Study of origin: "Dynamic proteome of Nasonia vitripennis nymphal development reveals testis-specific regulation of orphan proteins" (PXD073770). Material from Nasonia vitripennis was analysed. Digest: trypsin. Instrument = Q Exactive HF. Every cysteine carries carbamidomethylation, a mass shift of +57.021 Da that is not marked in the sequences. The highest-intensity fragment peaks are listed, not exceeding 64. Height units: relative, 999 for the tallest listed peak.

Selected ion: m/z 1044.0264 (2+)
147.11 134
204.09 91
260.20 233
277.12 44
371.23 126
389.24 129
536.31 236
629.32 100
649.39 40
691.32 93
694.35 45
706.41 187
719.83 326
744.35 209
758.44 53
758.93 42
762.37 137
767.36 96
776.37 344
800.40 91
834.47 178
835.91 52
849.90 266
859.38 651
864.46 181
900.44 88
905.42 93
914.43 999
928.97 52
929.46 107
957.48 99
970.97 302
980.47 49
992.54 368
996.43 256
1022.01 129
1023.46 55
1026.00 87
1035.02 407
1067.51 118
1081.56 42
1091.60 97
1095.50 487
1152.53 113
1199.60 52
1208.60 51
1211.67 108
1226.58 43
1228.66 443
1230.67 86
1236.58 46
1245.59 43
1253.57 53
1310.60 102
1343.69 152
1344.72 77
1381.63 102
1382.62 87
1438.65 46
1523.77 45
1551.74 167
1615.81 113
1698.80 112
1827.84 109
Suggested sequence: TEELRDDHVGTGAGLFEIK
Estimated confidence: high
Chemical formula: C90H143N25O32
Calculated mass: 2086.0331 Da
Precursor mass error: +2.5 ppm
Backbone bonds with an ion: 16 of 18
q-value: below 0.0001
Protein's organism: Nasonia vitripennis
Order not fixed by the main ion series: T1-E2, L4-R5
Explained peaks: b17(2+) 914.43, b7 859.38, b9 1095.50, y12 1228.66, precursor-18(2+) 1035.02, y10 992.54, b15(2+) 776.37, b14(2+) 719.83, b18(2+) 970.97, b16(2+) 849.90, b8 996.43, y4 536.31, y2 260.20, b6 744.35, y6 706.41, y16(2+) 864.46, y8 834.47, b15 1551.74, y13 1343.69, y1 147.11, y3 389.24, y3-18 371.23, a9 1067.51, b10 1152.53, b16 1698.80, b17 1827.84, y17(2+) iso1 929.46, b12 1310.60, b13 1381.63, b5 629.32, y11 1091.60, b15-18(2+) 767.36, b13(2+) 691.32, b17-18(2+) 905.42, b11 1253.57, y17(2+) 928.97, b14 1438.65, int FE 277.12, y5 649.39